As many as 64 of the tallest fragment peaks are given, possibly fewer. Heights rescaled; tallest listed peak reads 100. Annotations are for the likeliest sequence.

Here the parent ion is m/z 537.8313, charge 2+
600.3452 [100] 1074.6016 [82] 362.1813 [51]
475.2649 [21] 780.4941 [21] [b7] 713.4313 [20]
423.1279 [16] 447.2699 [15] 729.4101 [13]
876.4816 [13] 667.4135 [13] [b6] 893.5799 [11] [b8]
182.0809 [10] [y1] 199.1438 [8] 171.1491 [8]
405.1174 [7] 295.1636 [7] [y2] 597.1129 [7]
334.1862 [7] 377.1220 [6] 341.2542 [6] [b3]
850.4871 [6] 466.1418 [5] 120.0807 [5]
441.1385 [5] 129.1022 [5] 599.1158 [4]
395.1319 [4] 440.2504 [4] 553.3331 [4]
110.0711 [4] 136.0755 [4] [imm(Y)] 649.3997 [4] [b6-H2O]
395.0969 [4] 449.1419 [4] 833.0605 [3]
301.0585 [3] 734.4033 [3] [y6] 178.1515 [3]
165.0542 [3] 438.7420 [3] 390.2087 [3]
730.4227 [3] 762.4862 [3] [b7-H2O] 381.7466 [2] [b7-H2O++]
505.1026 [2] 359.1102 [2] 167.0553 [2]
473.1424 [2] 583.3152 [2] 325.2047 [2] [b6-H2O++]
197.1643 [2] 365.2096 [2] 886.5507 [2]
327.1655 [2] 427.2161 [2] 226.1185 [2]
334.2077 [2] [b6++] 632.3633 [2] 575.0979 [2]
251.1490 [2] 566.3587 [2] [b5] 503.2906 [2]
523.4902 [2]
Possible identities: {"KVLPQTILY": "99%"}
Formula: C52H87N11O13
Theoretical neutral mass: 1073.6485 Da
Bonds covered: 5 of 8
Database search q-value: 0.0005
Source protein: E3 ubiquitin-protein ligase RNF216 (RNF216, Q9NWF9)
Residues: 575-583
Taxon: Homo sapiens
Measured neutral mass: 1073.648 Da
Order not fixed by the main ion series: K1-L3, P4-Q5

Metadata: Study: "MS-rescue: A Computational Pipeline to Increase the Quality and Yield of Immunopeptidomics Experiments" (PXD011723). The sample was sourced from Homo sapiens. The peptides under study were measured in the absence of a protease digestion step. The instrument in this experiment was Orbitrap Fusion Lumos.